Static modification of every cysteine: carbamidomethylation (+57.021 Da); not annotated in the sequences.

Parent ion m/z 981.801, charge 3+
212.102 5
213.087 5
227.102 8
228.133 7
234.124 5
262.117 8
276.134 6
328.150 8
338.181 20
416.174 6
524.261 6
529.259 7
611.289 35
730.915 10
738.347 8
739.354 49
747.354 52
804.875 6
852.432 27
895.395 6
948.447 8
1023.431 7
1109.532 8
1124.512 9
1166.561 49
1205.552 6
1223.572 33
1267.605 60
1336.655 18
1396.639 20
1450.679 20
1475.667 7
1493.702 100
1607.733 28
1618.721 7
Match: GAFNFDK[GG]ETVINPETGEQIQSWYR
Confidence in the match: high
Modifications: a diglycine remnant of ubiquitin on K7
Matched intensity: 92%
Cleavages seen: 14 of 23
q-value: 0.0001
Source protein: Dipeptidyl peptidase 3 (Dpp3, Q99KK7)
Protein's organism: Mus musculus
Precursor neutral mass: 2942.381 Da
Order not shown by the fragments: G1-F3, N4-T9, E17-Q18, Y23-R24
Peaks accounted for: 1493.702 (y12), 1267.605 (y10), 747.354 (y12 2+), 739.354 (y5), 1166.561 (y9), 611.289 (y4), 1223.572 (b10), 1607.733 (y13), 852.432 (y6), 338.181 (y2), 1396.639 (y11), 1450.679 (b12), 1336.655 (b11), 1124.512 (b9), 227.102 (int. PE), 328.150 (int. PET), 1109.532 (y8), 262.117 (int. FN), 738.347 (y12-H2O 2+), 1475.667 (y12-H2O), 228.133 (int. IN), 524.261 (y3), 1205.552 (b10-H2O), 276.134 (b3), 416.174 (int. TGEQ), 212.102 (int. NP), 234.124 (int. FN-CO)

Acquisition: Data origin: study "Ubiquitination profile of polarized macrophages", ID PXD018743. The sample was taken from Mus musculus. Experimental condition: material: macrophages; treatment: lipopolysaccharide; extract: K-ε-GG ubiquitin remnant peptide enrichment. The sample was digested using trypsin. Instrument and fragmentation method: Q Exactive, HCD.